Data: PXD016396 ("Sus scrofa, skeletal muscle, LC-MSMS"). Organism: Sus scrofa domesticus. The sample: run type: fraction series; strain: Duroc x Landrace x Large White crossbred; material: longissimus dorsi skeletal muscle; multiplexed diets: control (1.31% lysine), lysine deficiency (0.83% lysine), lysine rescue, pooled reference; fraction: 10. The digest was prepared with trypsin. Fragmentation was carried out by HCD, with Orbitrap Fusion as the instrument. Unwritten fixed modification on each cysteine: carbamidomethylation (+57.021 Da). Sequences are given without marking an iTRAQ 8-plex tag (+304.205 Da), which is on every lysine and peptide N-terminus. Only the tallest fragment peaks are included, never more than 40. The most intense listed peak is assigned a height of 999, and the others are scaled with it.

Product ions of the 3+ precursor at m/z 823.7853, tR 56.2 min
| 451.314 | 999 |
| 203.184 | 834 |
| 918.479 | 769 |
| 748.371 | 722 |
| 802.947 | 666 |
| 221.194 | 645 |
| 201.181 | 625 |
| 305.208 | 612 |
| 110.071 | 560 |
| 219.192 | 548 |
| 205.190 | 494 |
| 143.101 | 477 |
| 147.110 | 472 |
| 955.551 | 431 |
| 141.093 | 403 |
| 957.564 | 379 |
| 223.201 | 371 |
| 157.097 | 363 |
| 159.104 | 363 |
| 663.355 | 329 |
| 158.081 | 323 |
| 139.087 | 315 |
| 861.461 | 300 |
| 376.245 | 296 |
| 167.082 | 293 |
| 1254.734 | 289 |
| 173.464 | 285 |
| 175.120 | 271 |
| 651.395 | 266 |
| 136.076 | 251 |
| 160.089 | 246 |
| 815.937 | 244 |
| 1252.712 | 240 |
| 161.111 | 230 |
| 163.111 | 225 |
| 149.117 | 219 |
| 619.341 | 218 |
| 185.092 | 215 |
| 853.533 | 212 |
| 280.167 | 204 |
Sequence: none found